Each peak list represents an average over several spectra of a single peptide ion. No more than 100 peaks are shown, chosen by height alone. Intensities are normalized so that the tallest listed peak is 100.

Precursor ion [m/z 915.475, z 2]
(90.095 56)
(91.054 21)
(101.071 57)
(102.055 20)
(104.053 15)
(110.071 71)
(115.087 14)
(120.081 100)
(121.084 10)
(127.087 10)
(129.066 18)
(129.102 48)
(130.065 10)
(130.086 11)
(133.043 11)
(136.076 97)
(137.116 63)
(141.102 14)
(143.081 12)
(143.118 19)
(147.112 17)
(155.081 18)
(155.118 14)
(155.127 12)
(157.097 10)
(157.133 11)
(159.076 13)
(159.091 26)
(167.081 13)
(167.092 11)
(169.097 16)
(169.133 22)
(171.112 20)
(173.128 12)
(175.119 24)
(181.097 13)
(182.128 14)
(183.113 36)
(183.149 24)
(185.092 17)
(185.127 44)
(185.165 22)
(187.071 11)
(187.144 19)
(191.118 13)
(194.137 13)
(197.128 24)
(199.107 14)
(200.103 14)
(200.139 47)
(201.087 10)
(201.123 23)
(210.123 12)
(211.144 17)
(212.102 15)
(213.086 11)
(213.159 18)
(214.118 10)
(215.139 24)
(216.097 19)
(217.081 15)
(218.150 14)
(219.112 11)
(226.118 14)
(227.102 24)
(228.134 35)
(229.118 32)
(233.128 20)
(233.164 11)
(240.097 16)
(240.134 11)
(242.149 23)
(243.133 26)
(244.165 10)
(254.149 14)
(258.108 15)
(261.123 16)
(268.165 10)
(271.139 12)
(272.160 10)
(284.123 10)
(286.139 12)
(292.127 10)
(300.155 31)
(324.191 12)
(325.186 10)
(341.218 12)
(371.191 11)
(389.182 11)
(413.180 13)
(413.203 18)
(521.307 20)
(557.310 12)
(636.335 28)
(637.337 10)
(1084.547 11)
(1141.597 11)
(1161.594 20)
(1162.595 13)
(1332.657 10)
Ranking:
1. QVLEQAPEWLN[Deamidated]GFVAK | 0.90
PTMs: deamidation on N11; Calculated mass: 1828.9360 Da; Source protein: 4-diphosphocytidyl-2-C-methyl-D-erythritol kinase (ispE, P62615); Residues: 256-271; Taxon: Escherichia coli
Annotated peaks:
101.071	a1
102.055	imm E
120.081	imm F
121.084	imm F 13C
129.102	y1-H2O
130.086	y1-NH3
147.112	y1
159.091	imm W
200.139	a2
201.123	y2-NH3
210.123	b2-H2O
218.150	y2
228.134	b2
286.139	LN[Deamidated]G internal
324.191	b3-NH3
341.218	b3
371.191	LEQ internal
413.180	PEW internal
521.307	y5
636.335	y6
637.337	y6 13C
1161.594	y10
1162.595	y10 13C

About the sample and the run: The sample material stems from Escherichia coli. MS/MS fragmentation: HCD.